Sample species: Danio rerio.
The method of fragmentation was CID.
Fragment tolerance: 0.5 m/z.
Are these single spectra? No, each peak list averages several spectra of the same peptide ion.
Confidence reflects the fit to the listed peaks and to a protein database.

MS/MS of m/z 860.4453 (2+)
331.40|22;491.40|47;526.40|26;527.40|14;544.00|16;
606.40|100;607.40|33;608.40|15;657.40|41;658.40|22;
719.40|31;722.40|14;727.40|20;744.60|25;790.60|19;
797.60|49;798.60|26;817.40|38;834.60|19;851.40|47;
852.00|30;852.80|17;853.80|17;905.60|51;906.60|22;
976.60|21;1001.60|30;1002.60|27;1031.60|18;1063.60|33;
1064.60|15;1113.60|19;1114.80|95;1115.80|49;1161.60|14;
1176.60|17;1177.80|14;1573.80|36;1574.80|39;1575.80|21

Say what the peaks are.
y3 +ALK 331.40; y4 +C[Carbamidomethyl] 491.40; y5 +D 606.40; y6 +I 719.40; y7 +A 790.60; y8 +D 905.60; y9 +A 976.60; y10 +S 1063.60; y11 +L 1176.60; b6 657.40; b7 +S 744.60; b10 +ADA 1001.60; b11 +I 1114.80; b15 1573.80; b5-H2O 526.40; b8-H2O 797.60; precursor-H2O++ 851.40; y5 isotope 607.40; b6 isotope 658.40; b8-H2O isotope 798.60; y8 isotope 906.60; y10 isotope 1064.60; b11 isotope 1115.80; b15 isotope 1574.80

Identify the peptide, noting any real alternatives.
[Acetyl]-SLTSILSADAIDC[Carbamidomethyl]ALK [0.99]